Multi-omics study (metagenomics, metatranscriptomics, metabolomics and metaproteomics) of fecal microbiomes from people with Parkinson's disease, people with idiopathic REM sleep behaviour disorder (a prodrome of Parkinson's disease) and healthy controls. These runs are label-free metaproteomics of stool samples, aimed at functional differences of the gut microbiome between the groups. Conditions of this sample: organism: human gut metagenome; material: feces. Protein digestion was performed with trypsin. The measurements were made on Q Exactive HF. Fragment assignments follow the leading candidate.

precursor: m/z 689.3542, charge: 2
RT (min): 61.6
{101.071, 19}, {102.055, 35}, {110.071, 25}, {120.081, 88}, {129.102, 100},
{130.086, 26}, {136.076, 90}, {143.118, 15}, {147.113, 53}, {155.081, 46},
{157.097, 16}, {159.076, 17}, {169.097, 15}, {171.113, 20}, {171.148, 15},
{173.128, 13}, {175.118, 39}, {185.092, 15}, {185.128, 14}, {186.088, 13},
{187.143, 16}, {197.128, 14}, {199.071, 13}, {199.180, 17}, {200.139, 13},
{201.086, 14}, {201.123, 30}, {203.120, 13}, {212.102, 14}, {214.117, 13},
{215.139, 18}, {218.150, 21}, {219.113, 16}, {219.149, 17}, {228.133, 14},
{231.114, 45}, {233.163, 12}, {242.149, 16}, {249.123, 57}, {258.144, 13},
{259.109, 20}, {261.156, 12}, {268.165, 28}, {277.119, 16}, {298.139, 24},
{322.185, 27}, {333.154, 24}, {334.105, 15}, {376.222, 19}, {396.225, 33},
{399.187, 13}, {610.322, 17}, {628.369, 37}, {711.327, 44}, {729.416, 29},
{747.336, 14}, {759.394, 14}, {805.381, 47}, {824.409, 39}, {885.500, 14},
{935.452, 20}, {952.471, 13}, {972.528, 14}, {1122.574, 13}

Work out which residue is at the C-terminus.
That is lysine (K).

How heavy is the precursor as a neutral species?
The m/z less the proton mass (1.00728), all multiplied by 2, is 1376.694 Da.

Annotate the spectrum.
- y1 +K, 147.113
- y2 +A, 218.150
- y4 +AS, 376.222
- y7 +GYD, 711.327
- y8 +I, 824.409
- y9 +Q, 952.471
- y11 +GL, 1122.574
- y12^2 +P, 610.322
- b2 +GT, 159.076
- y1-H2O, 129.102
- y1-NH3, 130.086
- y2-H2O, 200.139
- y2-NH3, 201.123
- y9-NH3, 935.452
- a3, 228.133
- int. PGL, 268.165
- int. PGLQ, 396.225
- Q immonium, 101.071
- Y immonium, 136.076

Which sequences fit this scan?
GTPGLQIGYDASAK [95%]

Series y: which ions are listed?
y1, y2, y4, y7, y8, y9, y11 and y12.

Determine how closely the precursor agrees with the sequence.
By calculation the m/z is 689.3541, which means an error of +0.2 ppm.

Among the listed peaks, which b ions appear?
b2.